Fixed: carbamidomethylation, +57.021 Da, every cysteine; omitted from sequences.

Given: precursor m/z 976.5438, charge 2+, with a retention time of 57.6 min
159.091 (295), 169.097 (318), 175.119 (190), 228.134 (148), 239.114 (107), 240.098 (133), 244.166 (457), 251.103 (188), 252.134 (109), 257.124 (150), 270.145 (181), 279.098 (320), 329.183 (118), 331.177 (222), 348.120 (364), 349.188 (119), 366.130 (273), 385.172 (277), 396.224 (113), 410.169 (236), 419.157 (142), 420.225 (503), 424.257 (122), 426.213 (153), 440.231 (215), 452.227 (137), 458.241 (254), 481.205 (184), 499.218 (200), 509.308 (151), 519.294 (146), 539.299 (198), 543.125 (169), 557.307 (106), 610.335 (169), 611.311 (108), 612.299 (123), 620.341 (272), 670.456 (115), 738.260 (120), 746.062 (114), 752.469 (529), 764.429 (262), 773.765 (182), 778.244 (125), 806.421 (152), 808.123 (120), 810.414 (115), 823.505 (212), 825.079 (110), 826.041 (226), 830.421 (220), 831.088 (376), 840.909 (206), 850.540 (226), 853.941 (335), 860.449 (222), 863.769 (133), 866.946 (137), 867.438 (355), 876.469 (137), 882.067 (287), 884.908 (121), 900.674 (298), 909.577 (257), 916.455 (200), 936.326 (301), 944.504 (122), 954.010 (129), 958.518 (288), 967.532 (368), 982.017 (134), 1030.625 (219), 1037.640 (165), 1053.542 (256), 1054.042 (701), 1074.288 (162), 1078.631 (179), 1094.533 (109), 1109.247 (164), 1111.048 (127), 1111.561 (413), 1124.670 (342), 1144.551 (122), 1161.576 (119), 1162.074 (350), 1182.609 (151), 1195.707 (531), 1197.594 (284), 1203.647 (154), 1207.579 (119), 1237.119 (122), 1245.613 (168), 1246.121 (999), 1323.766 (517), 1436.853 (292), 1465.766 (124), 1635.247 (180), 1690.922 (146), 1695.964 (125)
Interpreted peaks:
ion	m/z
y2	244.166
y7	752.469
y8	823.505
y10	1037.640
y11	1124.670
y12	1195.707
y13	1323.766
y14	1436.853
y17	1695.964
b2	257.124
b2-H2O	239.114
b2-NH3	240.098
b5-NH3	499.218
b6-H2O	611.311
b6-NH3	612.299
b8-H2O	810.414
b12-H2O	1182.609
b17-H2O	1690.922
precursor-H2O++	967.532
int(PANL)	396.224
int(PANLL)	509.308
Top candidate: QQSTALQASTLAPANLLPK
Match confidence: 99%
Modified residues: none
Molecular formula: C85H146N24O28
Explained intensity: 23%
Bonds covered: 9 of 18
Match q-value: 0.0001
Protein's organism: Homo sapiens

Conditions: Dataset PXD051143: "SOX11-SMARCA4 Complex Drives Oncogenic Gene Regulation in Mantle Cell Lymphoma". Sample origin: Homo sapiens. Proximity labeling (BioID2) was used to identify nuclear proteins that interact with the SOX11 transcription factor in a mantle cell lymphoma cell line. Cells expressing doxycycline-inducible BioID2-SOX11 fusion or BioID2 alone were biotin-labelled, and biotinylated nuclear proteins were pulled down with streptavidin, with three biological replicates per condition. Proteolytic enzyme: trypsin. MS2 spectra: HCD, acquired on Orbitrap Fusion Lumos.